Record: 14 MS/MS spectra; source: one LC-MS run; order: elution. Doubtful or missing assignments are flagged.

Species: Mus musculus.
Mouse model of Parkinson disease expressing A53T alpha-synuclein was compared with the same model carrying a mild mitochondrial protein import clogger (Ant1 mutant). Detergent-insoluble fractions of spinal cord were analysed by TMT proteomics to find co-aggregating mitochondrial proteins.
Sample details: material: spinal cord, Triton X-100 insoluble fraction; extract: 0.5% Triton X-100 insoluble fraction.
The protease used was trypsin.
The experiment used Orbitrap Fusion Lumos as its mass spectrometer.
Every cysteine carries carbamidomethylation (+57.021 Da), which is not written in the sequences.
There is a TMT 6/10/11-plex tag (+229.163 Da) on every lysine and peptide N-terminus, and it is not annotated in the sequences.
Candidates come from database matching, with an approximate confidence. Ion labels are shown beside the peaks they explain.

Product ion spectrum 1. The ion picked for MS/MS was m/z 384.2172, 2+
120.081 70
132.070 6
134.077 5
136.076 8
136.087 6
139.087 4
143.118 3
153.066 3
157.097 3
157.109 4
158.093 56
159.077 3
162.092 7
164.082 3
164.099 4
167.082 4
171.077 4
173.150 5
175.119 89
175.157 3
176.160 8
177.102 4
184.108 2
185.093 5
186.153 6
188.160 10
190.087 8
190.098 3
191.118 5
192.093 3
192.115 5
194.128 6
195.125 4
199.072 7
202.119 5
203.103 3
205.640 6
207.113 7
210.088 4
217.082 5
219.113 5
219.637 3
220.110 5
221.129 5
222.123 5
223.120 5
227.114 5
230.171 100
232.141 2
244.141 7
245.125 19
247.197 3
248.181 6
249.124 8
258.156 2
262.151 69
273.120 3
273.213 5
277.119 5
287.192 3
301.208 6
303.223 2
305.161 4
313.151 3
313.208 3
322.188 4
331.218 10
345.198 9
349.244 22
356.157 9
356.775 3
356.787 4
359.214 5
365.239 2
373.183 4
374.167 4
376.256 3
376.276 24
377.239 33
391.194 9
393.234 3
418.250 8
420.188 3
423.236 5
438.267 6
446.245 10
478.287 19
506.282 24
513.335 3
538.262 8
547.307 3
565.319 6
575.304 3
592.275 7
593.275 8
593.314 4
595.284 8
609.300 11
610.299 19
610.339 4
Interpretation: unidentified
Measured neutral mass: 766.420 Da

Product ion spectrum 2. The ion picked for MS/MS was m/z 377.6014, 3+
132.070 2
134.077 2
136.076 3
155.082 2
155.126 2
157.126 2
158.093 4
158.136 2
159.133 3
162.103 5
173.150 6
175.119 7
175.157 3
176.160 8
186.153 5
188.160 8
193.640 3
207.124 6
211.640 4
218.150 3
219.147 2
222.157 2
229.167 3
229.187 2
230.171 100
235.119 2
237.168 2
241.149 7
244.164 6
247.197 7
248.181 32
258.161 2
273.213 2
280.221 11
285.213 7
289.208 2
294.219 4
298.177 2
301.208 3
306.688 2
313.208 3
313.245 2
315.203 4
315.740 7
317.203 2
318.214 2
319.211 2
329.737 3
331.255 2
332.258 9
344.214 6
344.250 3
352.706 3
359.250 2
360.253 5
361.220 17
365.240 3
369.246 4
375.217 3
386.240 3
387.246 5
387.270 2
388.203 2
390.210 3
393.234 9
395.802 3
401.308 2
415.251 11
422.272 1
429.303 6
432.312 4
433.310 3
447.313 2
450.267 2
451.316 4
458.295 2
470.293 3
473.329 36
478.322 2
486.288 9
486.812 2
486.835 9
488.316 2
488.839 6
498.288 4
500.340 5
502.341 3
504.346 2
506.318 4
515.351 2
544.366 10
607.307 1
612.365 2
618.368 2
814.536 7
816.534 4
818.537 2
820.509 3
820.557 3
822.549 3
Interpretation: no confident match
Measured neutral mass: 1129.782 Da

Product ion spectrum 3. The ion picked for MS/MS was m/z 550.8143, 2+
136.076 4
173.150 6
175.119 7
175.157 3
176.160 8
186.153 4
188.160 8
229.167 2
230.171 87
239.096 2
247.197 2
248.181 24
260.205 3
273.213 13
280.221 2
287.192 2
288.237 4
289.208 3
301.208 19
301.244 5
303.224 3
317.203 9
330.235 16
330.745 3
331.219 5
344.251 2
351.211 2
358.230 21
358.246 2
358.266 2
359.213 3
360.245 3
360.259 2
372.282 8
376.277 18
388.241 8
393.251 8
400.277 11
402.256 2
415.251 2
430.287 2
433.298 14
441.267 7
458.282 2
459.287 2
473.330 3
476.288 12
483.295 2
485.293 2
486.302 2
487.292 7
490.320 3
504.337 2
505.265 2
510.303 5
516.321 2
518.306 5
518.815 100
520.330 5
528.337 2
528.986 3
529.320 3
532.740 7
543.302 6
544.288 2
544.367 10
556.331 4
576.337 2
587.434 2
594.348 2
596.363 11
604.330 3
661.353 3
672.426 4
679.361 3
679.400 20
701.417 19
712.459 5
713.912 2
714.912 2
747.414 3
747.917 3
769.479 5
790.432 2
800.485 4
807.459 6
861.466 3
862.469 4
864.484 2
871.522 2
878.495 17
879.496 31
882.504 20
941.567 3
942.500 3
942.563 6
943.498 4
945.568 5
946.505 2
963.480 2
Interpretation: no confident match
Measured neutral mass: 1099.614 Da

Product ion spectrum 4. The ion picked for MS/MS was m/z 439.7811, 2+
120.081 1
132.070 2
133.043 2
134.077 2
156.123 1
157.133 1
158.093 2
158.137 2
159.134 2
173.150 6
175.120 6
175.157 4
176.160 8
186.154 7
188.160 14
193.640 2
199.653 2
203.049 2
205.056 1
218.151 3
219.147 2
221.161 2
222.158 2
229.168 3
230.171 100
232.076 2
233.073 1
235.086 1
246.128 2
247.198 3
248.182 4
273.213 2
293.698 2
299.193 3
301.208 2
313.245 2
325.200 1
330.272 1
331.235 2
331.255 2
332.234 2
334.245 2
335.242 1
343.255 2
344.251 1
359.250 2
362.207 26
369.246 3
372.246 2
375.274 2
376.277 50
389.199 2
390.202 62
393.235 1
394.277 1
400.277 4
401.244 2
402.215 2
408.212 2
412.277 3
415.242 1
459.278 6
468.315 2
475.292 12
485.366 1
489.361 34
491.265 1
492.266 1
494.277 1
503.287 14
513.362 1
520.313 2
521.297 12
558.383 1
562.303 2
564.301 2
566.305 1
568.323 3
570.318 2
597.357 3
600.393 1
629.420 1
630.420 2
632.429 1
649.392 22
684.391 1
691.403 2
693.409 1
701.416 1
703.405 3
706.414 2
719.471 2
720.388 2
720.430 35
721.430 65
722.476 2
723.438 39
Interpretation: not identified
Measured neutral mass: 877.548 Da

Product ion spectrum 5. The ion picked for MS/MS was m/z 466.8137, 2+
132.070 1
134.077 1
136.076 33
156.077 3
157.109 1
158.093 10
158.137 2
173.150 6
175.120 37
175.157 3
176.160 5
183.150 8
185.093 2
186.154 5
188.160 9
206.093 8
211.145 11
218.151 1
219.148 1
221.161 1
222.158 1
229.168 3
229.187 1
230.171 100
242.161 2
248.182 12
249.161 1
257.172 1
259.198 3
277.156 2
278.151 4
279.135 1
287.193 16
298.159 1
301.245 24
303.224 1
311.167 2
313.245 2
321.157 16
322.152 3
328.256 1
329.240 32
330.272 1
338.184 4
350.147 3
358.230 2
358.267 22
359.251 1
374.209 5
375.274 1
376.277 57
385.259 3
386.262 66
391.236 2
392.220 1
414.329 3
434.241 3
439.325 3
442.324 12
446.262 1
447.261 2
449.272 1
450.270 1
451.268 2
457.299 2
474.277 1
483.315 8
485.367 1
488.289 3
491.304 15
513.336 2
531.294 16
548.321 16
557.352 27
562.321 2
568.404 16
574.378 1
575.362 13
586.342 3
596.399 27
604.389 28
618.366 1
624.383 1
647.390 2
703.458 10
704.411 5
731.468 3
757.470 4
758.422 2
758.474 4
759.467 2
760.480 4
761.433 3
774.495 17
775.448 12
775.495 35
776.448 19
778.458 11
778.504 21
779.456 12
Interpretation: no confident match
Measured neutral mass: 931.613 Da

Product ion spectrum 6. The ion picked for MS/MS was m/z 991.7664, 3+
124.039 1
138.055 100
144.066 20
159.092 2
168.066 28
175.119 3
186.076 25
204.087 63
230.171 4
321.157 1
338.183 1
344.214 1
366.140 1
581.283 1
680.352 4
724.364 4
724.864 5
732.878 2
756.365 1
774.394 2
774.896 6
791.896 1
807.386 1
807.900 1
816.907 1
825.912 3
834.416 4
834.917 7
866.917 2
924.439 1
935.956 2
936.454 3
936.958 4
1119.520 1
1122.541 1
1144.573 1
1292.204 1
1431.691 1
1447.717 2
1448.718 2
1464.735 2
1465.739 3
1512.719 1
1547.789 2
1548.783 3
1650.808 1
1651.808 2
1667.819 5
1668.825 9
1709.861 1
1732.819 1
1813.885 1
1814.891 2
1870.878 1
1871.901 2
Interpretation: unknown
Measured neutral mass: 2972.277 Da

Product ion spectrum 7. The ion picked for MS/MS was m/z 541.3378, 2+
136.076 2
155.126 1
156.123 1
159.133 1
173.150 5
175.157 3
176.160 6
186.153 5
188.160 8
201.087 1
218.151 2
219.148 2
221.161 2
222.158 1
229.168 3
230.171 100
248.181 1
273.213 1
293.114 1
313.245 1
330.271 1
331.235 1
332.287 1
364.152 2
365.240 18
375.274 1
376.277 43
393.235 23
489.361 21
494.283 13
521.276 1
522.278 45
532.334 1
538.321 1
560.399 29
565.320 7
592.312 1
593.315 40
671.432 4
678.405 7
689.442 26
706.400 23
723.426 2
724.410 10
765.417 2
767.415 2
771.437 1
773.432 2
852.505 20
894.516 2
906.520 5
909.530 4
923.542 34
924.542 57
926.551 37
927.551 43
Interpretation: unassigned
Measured neutral mass: 1080.661 Da

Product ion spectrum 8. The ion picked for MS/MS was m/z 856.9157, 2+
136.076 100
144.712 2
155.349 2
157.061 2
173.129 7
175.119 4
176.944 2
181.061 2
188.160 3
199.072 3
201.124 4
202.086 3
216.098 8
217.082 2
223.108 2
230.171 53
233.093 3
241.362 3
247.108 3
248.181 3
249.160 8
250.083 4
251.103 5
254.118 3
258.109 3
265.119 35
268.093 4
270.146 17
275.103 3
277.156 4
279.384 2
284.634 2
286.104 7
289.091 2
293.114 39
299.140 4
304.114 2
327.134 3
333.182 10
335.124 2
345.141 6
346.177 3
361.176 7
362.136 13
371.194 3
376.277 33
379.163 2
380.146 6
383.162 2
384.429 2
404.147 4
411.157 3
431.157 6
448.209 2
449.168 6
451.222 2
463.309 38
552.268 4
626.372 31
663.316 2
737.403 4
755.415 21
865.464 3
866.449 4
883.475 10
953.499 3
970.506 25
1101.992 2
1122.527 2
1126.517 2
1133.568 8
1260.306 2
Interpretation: not identified
Measured neutral mass: 1711.817 Da

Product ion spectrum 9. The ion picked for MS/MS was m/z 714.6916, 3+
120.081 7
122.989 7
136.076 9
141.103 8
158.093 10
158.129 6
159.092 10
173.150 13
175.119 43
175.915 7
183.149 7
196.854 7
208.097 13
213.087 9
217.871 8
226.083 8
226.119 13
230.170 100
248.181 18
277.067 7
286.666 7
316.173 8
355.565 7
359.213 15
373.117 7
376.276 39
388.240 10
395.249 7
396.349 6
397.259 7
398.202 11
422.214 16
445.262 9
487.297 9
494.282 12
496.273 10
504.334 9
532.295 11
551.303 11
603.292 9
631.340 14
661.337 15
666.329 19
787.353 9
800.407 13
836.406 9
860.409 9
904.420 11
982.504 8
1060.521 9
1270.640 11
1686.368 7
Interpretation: unassigned
Measured neutral mass: 2141.053 Da

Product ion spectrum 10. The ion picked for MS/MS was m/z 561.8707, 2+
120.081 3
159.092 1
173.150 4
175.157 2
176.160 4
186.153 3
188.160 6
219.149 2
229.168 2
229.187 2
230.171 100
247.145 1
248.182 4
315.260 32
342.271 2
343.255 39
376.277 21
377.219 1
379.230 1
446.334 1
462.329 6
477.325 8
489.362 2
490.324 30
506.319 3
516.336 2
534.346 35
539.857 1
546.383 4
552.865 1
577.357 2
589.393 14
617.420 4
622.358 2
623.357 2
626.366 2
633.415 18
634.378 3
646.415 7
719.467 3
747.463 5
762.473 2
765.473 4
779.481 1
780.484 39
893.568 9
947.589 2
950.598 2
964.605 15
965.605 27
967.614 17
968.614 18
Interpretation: none found
Measured neutral mass: 1121.727 Da

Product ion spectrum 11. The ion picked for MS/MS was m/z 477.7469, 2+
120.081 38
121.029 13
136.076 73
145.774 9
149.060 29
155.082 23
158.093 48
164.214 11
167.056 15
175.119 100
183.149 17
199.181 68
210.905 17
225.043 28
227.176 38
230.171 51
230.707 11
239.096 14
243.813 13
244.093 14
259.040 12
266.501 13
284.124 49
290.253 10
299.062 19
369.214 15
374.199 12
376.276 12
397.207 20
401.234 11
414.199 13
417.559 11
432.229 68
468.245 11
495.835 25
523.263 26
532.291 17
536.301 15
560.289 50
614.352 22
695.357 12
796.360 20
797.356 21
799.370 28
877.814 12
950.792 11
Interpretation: no peptide assigned
Measured neutral mass: 953.479 Da

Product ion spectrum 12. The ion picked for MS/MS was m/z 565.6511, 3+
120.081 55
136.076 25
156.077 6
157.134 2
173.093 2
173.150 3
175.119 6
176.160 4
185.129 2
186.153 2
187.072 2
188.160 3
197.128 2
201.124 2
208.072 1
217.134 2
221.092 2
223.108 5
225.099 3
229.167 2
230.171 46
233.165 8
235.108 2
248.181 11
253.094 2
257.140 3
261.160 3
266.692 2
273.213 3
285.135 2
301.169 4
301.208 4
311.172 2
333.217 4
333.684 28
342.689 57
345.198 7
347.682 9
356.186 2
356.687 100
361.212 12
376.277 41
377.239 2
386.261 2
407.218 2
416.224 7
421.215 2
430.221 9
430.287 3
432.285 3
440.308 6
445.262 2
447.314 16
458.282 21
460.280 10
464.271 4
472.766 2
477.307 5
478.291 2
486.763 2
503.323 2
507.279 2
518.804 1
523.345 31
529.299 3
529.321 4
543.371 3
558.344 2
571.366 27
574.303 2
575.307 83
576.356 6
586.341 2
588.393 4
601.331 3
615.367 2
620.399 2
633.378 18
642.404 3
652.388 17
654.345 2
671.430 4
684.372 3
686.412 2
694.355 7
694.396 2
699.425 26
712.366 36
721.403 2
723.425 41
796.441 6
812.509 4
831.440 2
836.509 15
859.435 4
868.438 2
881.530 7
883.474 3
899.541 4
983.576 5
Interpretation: unassigned
Measured neutral mass: 1693.931 Da

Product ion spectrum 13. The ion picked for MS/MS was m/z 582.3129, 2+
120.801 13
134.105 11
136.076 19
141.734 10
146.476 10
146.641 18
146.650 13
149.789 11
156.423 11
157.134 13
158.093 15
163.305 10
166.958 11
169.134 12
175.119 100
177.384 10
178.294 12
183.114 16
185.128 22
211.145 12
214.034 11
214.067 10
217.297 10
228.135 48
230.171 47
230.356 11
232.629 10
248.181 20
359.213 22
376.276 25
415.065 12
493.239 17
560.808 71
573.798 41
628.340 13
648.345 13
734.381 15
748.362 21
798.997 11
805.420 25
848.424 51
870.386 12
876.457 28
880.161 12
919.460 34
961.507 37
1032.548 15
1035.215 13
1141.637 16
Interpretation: no confident match
Measured neutral mass: 1162.611 Da

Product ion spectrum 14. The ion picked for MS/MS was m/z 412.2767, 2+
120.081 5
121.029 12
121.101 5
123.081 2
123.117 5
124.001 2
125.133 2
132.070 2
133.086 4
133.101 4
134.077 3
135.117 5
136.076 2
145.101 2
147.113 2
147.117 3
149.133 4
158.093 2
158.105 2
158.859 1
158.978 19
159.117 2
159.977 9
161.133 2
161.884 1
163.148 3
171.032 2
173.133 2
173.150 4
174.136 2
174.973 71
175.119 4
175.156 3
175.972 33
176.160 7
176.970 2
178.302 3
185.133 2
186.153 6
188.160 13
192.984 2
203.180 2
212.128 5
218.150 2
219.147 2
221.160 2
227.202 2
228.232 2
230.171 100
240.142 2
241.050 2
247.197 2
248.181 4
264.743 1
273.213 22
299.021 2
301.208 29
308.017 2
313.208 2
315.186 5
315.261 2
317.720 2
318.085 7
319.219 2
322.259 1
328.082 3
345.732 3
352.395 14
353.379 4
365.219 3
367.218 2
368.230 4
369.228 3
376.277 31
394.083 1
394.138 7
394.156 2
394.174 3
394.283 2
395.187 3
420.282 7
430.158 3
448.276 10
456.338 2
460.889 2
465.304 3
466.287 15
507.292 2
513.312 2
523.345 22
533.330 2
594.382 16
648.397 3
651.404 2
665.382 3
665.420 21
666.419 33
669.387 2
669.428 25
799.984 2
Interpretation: no confident match
Measured neutral mass: 822.539 Da